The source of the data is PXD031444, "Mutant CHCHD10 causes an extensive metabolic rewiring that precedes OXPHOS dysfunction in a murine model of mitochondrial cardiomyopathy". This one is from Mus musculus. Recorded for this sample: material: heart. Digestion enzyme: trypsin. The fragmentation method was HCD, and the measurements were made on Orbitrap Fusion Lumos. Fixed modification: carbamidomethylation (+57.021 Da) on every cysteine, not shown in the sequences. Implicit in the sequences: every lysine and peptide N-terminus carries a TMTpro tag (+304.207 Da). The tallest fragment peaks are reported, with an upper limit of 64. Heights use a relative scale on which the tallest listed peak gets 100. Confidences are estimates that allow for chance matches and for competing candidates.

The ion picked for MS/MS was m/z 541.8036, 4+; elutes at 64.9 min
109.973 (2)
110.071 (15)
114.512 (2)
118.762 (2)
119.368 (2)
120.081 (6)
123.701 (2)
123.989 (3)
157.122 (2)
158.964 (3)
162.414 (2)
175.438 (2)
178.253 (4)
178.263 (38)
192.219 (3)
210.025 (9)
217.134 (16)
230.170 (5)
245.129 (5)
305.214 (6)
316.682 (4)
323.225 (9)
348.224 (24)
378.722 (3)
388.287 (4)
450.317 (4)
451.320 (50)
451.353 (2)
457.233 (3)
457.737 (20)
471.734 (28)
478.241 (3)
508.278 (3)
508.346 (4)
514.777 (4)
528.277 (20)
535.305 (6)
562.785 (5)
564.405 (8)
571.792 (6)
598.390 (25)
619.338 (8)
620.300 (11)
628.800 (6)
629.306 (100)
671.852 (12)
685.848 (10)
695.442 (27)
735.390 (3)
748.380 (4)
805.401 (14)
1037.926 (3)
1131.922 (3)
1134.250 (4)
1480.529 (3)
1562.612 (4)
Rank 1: AQDEGHLSDIVPFK, firm, 99%
Monoisotopic mass: 2163.1821 Da
Protein match: Trifunctional enzyme subunit beta, mitochondrial (Hadhb, Q99JY0)
Residues: 256-269
Species: Mus musculus
Residues whose order the peaks leave open: A1-D3
Ion assignments: 110.071 imm(H); 120.081 imm(F); 217.134 internal PF-CO; 245.129 internal PF; 305.214 intact tag; 348.224 y3^2+; 451.320 y1; 471.734 b6^2+; 528.277 b7^2+; 562.785 b8-H2O^2+; 571.792 b8^2+; 598.390 y2; 619.338 b3; 620.300 b9-H2O^2+; 629.306 b9^2+; 685.848 b10^2+; 695.442 y3; 748.380 b4; 805.401 b5